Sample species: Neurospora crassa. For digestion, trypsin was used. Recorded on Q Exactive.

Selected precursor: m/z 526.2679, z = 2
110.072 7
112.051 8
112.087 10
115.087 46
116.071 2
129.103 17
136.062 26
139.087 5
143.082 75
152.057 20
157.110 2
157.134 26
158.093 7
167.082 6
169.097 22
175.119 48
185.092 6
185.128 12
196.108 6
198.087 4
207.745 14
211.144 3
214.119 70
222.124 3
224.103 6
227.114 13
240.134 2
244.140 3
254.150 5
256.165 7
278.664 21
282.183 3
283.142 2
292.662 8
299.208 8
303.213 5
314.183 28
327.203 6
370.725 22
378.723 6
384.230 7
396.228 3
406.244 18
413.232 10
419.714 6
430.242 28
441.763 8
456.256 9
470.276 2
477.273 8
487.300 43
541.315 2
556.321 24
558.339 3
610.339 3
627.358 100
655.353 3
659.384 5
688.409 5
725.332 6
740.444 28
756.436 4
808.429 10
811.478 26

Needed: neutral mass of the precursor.
Result 1050.521 Da; calc: (m/z − 1.00728) × 2.

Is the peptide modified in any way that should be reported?
Yes, it carries phosphorylation on S6.

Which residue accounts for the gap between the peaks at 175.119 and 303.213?
Here the gap is 128.094, a match for lysine (K) with its residue mass of 128.095.

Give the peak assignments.
175.119: y(1); 303.213: y(2); 487.300: y(4); 725.332: y(6); 419.714: y(7)(2+); 143.082: b(2); 214.119: b(3); 327.203: b(4); 157.110: y(1)-H2O; 158.093: y(1)-NH3; 470.276: y(4)-NH3; 556.321: y(5)-H3PO4; 278.664: y(5)-H3PO4(2+); 627.358: y(6)-H3PO4; 314.183: y(6)-H3PO4(2+); 740.444: y(7)-H3PO4; 370.725: y(7)-H3PO4(2+); 811.478: y(8)-H3PO4; 406.244: y(8)-H3PO4(2+); 441.763: y(9)-H3PO4(2+); 196.108: b(3)-H2O; 115.087: a(2); 299.208: a(4); 157.134: int AL-CO; 167.082: int PS-H2O; 185.092: int PS; 185.128: int AL; 256.165: int AAL; 112.087: immonium R-NH3

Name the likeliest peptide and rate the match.
1. AAALAS[+79.9663]PSKR [99%]

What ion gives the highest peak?
m/z 627.358 is y(6)-H3PO4: the last 6 residues (ASPSKR), charge 1+ after loss of phosphoric acid.

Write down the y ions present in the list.
y1, y2, y4, y6 and y7.